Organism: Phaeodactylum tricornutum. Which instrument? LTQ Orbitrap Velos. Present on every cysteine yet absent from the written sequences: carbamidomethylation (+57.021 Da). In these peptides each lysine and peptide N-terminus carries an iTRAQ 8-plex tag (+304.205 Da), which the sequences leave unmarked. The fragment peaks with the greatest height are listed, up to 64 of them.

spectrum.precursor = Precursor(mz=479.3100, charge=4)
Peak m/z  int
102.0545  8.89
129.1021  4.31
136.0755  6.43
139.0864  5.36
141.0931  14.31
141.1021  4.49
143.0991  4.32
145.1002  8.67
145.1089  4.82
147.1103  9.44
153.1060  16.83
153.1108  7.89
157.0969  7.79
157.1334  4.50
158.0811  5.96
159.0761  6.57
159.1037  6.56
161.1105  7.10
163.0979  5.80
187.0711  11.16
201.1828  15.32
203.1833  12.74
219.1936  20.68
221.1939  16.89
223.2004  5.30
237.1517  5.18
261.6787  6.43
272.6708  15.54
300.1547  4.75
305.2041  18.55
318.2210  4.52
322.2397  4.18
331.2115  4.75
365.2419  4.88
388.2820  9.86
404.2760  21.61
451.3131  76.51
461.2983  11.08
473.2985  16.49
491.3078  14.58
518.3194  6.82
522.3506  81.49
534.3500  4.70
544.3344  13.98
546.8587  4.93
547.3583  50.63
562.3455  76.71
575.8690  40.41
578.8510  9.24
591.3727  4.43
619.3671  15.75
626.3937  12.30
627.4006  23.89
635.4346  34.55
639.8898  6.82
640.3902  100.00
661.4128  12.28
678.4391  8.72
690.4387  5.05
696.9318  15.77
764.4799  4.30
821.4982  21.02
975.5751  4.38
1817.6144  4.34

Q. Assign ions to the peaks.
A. 102.0545 is imm(E), 159.0761 is int. SA, 187.0711 is int. GE, 261.6787 is y(2)++, 300.1547 is int. GEL, 318.2210 is y(3)++, 404.2760 is b(1), 451.3131 is y(1), 473.2985 is b(2)-H2O, 491.3078 is b(2), 522.3506 is y(2), 534.3500 is a(3), 544.3344 is b(3)-H2O, 547.3583 is b(5)++, 562.3455 is b(3), 575.8690 is b(6)++, 619.3671 is int. KGE, 627.4006 is y(6)++, 635.4346 is y(3), 640.3902 is b(7)++, 661.4128 is b(4), 690.4387 is int. SAVK, 696.9318 is b(8)++, 764.4799 is y(4), 821.4982 is y(5)

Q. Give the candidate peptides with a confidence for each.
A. VSAVKGELAK
Confidence: firm

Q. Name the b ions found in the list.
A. b1, b2, b3, b4, b5, b6, b7 and b8.

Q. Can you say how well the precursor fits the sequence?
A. The expected m/z is 479.3092, making the error +1.6 ppm.